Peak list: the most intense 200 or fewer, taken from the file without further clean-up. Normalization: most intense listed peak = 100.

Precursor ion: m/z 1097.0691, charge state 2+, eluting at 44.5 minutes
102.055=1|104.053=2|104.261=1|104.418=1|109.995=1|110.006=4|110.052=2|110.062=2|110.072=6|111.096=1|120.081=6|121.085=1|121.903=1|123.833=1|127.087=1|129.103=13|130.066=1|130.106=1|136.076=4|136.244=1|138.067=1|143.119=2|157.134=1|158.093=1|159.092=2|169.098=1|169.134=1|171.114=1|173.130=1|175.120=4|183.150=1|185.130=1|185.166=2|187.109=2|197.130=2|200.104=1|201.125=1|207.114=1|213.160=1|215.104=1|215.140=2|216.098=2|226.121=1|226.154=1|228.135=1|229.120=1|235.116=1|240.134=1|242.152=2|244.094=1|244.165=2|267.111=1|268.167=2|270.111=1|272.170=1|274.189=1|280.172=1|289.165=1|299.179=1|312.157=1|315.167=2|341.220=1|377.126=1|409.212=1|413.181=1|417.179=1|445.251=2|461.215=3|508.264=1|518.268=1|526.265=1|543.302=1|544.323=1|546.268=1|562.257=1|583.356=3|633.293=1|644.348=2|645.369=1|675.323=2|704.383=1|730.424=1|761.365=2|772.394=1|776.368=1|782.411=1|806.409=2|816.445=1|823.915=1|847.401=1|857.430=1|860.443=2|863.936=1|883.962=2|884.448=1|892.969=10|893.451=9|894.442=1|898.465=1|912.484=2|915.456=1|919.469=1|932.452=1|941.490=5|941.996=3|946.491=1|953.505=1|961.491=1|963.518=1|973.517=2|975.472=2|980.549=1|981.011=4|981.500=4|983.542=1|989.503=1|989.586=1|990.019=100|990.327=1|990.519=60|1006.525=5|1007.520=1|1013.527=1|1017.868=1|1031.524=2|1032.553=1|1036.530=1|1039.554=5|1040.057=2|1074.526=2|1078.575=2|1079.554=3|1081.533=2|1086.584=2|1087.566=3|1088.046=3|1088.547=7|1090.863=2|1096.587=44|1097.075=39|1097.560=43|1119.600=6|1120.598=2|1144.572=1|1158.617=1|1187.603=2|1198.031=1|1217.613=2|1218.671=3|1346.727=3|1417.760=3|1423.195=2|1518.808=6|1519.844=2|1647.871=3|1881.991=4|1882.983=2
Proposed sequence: DVPPHETAQVIISMMVGVNR
Reliability: 99%
Alternatives: n/a
Theoretical neutral mass: 2192.1082 Da | Mass error: +7.0 ppm | Cleavages seen: 17 of 19 | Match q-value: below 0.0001 | Species: Nitratidesulfovibrio vulgaris | Order taken from the database: G17-V18
Peak identities:
990.019,y18^2
990.519,y18^2 iso1
1097.075,precursor^2
892.969,y16^2
893.451,y8
1088.547,precursor-NH3^2
1119.600,y10
110.072,imm. H
1518.808,y14
941.490,y17^2
1039.554,y19^2
1006.525,y9
981.011,y18-H2O^2
981.500,y18-NH3^2
1881.991,y17
175.120,y1
1218.671,y11
1346.727,y12
1417.760,y13
1088.046,precursor-H2O^2
1647.871,y15
461.215,PPHE internal
941.996,y17^2 iso1
1040.057,y19^2 iso1
675.323,b6
1074.526,b10
445.251,y4
1120.598,y10 iso1
197.130,VP internal
185.166,VI-CO internal
104.053,imm. M
975.472,b9
187.109,a2
1187.603,b11
1882.983,y17 iso1
806.409,y7
883.962,y16-H2O^2
169.134,VP-CO internal
173.130,IS-CO internal
312.157,b3
228.135,QV internal
267.111,HE internal
776.368,b7
213.160,VI internal
289.165,y2
341.220,QVI internal
215.104,b2
546.268,b5
884.448,y16-NH3^2
847.401,b8
200.104,AQ internal
989.503,y9-NH3
102.055,imm. E
544.323,y5
894.442,b17-H2O^2
1007.520,y9 iso1
158.093,y1-NH3
409.212,b4
201.125,IS internal

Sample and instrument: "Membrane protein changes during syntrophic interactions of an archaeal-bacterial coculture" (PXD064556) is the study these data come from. Species listed for the study: Nitratidesulfovibrio vulgaris str. Hildenborough and Methanococcus maripaludis S2. The sample: material: whole cells; medium: CCMA medium, anaerobic, 37 °C; time: stationary phase. enzyme=trypsin. MS instrument: Orbitrap Exploris 480 | fragmentation: HCD.